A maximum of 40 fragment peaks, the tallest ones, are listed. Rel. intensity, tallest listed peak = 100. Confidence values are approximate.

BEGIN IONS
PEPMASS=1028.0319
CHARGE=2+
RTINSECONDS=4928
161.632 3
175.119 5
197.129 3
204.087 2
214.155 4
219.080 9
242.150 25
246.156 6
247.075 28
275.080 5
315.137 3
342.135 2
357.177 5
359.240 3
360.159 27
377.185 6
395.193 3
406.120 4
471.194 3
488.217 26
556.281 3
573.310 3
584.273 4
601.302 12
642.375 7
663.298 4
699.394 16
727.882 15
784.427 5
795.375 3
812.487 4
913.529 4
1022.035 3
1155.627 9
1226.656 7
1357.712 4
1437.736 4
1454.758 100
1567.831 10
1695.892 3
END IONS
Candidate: DMIQLPMAQNTLGPWIAR [0.99]
Chemical formula: C91H147N25O25S2
Monoisotopic mass: 2054.0441 Da
Error: +2.5 ppm
Share of listed intensity explained: 86%
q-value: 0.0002
From protein: Ferrochelatase (PSYICH_LOCUS4228, A0A9P0G699)
Species: Psylliodes chrysocephalus
Annotation: 175.119 (y1), 214.155 (internal IQ-CO), 219.080 (a2), 242.150 (internal IQ), 246.156 (y2), 247.075 (b2), 359.240 (y3), 360.159 (b3), 471.194 (b4-NH3), 488.217 (b4), 573.310 (a5), 584.273 (b5-NH3), 601.302 (b5), 642.375 (y5), 699.394 (y6), 727.882 (y13^2+), 784.427 (y14^2+), 913.529 (y8), 1155.627 (y10), 1226.656 (y11), 1357.712 (y12), 1437.736 (y13-NH3), 1454.758 (y13), 1567.831 (y14), 1695.892 (y15)

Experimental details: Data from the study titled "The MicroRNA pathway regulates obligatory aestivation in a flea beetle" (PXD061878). The sample was sourced from Psylliodes chrysocephalus. Recorded for this sample: material: whole body, adult females (pool of 4). Enzyme: trypsin. MS2 spectra: HCD, acquired on Q Exactive.